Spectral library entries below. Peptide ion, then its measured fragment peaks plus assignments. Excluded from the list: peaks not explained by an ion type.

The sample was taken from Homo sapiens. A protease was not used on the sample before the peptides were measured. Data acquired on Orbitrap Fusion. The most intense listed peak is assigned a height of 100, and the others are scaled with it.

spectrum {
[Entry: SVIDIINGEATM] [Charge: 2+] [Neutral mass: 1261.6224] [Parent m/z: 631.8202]
Peak m/z	Relative	Ion
104.053	15	Imm-M
150.059	70	y_1
159.114	81	a_2
187.108	71	b_2
251.106	52	y_2
415.220	59	b_4
490.200	44	y_5-H2O
510.294	47	b_5-H2O
528.305	70	b_5
622.254	100	y_6
641.387	45	b_6
735.340	71	y_7
}
Confidence: 0.99

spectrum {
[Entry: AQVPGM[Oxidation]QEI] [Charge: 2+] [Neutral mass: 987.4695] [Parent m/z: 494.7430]
Peak m/z	Relative	Ion
84.044	7	Imm-E-H2O
86.096	36	Imm-L/I
102.055	5	Imm-E
132.102	15	y_1
155.081	8	int(PG)
183.076	12	b_2-NH3
197.128	6	int(VP)
200.103	63	b_2
299.171	35	b_3
302.117	8	int(PGM[Oxidation])
559.218	17	int(PGM[Oxidation]QE)
600.284	6	b_6
626.314	7	y_6-CH4SO
673.292	5	y_6-NH3
690.313	100	y_6
728.343	6	b_7
857.386	18	b_8
}
Confidence: 0.99

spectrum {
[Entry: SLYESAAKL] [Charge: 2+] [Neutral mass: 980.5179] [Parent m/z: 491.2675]
Peak m/z	Relative	Ion
84.043	7	Imm-E-H2O
84.081	17	Imm-K-NH3
86.096	100	Imm-L/I
132.102	11	y_1
136.076	38	Imm-Y
173.129	71	a_2
201.124	25	b_2
260.198	10	y_2
391.211	8	y_7++
489.305	17	y_5
618.349	18	y_6
722.339	9	b_7
781.413	95	y_7
850.426	22	b_8
981.527	97	precursor
}
Confidence: 0.99

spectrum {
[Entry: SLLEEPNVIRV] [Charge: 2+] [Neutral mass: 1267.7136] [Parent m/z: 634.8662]
Peak m/z	Relative	Ion
173.129	29	a_2
201.124	22	b_2
212.103	6	int(PN)
215.139	14	int(LE-CO)
243.134	8	int(LE)
274.188	8	y_2
311.172	7	int(PNV)
314.208	11	b_3
387.273	7	y_3
443.251	10	b_4
572.295	12	b_5
697.437	100	y_6
808.469	7	y_7-H2O
826.480	49	y_7
955.524	72	y_8
995.542	10	b_9
1068.606	63	y_9
1151.640	15	b_10
}
Confidence: 0.99

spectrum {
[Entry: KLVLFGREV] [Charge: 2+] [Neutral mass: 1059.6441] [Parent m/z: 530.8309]
Peak m/z	Relative	Ion
84.081	9	Imm-K-NH3
86.097	11	Imm-L/I
120.081	2	Imm-F
460.255	2	y_4
607.324	5	y_5
720.407	12	y_6
819.477	15	y_7
932.561	10	y_8
1060.656	100	precursor
}
Confidence: 0.99